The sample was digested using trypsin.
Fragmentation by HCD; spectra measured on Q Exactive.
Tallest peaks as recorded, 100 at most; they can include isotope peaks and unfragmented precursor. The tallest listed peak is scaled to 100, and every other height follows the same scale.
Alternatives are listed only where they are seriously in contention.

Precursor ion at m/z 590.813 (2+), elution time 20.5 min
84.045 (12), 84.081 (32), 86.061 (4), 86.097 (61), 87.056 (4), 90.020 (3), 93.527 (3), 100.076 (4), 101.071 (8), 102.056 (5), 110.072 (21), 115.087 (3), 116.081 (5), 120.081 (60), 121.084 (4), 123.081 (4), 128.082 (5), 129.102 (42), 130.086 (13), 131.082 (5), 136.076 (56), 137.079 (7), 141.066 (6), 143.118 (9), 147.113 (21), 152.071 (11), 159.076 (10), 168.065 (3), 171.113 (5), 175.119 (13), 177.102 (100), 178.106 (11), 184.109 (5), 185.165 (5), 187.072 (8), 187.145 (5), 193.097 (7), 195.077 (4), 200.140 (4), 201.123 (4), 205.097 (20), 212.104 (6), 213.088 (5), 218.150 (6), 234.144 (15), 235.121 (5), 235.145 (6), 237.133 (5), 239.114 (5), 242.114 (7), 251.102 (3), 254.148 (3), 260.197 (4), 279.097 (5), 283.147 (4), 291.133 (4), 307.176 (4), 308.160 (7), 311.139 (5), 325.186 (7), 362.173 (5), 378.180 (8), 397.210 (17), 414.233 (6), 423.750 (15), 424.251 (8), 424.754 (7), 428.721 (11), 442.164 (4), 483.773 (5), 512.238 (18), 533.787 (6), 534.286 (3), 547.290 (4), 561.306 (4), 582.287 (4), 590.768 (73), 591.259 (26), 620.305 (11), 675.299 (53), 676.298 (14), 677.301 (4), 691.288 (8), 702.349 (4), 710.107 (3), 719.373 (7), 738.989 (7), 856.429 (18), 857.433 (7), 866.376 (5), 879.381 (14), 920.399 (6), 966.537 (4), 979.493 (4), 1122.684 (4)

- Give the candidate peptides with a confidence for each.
  NPIHVIEC[Carbamidomethyl]AK 99%

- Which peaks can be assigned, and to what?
  E-H2O immonium 84.045
K-NH3 immonium 84.081
L/I immonium 86.097
a1 87.056
E immonium 102.056
H immonium 110.072
y1-H2O 129.102
y1-NH3 130.086
y1 147.113
a2 184.109
b2-NH3 195.077
y2-H2O 200.140
y2-NH3 201.123
b2 212.104
y2 218.150
b3-H2O 307.176
b3-NH3 308.160
b3 325.186
y3 378.180
y7 2+ 428.721
y9 2+ 533.787
y9 2+ isotope 534.286
b5 561.306
y5 620.305
y6-NH3 702.349
y6 719.373
y7 856.429
y7 isotope 857.433

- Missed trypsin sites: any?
  None.

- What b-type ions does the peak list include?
  b2, b3 and b5.

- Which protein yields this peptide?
  Probable transaldolase (tal, B0MBN2, Anaerostipes caccae), residues 169 to 178.